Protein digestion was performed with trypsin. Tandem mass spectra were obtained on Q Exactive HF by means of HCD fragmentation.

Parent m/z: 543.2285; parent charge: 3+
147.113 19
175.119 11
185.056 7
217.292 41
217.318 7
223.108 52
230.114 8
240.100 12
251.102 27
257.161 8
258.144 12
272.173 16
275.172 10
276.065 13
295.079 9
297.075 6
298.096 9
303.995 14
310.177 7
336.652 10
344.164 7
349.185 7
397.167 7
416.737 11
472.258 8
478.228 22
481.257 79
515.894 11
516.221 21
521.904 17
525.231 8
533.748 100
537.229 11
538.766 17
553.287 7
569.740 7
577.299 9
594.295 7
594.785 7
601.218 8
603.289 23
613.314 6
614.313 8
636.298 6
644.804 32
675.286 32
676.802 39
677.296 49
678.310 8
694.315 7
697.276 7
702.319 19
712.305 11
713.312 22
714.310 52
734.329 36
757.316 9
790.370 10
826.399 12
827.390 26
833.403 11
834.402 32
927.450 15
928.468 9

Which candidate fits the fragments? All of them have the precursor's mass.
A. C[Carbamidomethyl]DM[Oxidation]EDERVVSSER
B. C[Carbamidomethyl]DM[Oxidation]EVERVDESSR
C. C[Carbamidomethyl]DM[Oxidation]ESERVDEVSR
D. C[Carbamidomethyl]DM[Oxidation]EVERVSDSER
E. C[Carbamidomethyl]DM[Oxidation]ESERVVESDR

Select A (C[Carbamidomethyl]DM[Oxidation]EDERVVSSER).

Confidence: very strong
Peak identities: y8++ (481.26), y11++ (676.80), y12++ (734.33), y10++ (603.29), y4 (478.23), y9++ (538.77), b2 (276.07), y1 (175.12), precursor-H2O+++ (537.23), y7++ (416.74), y5 (577.30), y8-H2O++ (472.26), y10-NH3++ (594.79), y10-H2O++ (594.30)